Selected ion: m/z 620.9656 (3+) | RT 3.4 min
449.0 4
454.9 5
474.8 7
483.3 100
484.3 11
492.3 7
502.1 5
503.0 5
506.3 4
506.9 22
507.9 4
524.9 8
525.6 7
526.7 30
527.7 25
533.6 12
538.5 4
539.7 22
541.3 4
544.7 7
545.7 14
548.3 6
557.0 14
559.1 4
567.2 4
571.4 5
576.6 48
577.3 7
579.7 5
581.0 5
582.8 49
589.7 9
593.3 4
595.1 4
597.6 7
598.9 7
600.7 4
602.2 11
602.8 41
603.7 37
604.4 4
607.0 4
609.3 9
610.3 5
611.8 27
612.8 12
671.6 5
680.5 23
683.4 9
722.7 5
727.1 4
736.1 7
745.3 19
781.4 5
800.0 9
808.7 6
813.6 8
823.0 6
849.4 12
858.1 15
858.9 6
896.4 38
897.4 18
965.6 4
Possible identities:
  DEKEHAADGPQHQSLAK	99%
Calculated mass: 1859.8762 Da
Precursor mass error: -0.7 ppm
Matched intensity: 45%
Cleavages seen: 9 of 16
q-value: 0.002
From protein: A-kinase anchor protein 12 (Akap12, Q9WTQ5)
Position in protein: 1616-1632
Taxon: Mus musculus
Measured neutral mass: 1859.875 Da
Stretches of unproven order: E2-K3, G9-Q11, H12-A16
Assigned peaks:
  683.4 y6
  965.6 y9
  483.3 y9++
  576.6 y11++
  611.8 y12++
  680.5 y13++
  745.3 y14++
  582.8 y16+++
  502.1 b4
  781.4 b7
  896.4 b8
  589.7 b11++
  858.1 b16++
  800.0 y15-H2O++
  897.4 b8 13C

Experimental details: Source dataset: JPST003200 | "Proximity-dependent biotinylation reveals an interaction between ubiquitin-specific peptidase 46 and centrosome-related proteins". This one is from Mus musculus. The protease here was trypsin. Fragment tolerance: 0.5 m/z.